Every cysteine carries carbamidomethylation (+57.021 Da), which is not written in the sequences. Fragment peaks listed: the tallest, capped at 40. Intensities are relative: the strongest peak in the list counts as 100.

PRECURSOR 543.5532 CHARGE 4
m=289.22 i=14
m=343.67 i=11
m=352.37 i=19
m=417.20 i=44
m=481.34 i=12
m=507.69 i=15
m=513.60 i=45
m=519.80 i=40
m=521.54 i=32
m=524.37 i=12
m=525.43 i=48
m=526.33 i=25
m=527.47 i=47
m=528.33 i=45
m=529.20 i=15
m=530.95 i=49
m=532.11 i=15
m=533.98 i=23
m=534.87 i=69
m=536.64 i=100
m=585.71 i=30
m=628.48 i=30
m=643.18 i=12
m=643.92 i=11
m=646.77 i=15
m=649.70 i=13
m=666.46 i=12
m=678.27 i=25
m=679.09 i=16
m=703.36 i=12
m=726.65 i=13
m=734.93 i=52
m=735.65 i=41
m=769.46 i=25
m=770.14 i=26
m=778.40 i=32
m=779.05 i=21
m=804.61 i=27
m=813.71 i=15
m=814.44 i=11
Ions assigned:
289.22: y2
417.20: y3
703.36: y6
352.37: y6(2+)
678.27: b12(2+)
734.93: b13(2+)
778.40: b14(2+)
533.98: b9-18(2+)
769.46: b14-18(2+)
814.44: y14(2+) or b15(2+)
Sequence: TDAKQKWLLLTGISAQQNR, probability 99%
PTMs: none
Elemental formula: C95H159N29O29
Theoretical neutral mass: 2170.1859 Da
Share of listed intensity explained: 23%
Cleavages seen: 5 of 18
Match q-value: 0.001
Residues whose order the peaks leave open: T1-G12, A15-Q16, N18-R19

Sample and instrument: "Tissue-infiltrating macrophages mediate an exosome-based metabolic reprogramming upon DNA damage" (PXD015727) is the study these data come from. Sample origin: Mus musculus. Sample conditions: run type: fraction series; material: bone marrow-derived macrophage conditioned medium; medium: serum-free medium; time: 24 hours culture; extract: SDS-PAGE gel slices, in-gel trypsin digest. Digest: trypsin. Which instrument? LTQ Orbitrap. Fragment m/z values are accurate only to about 0.5.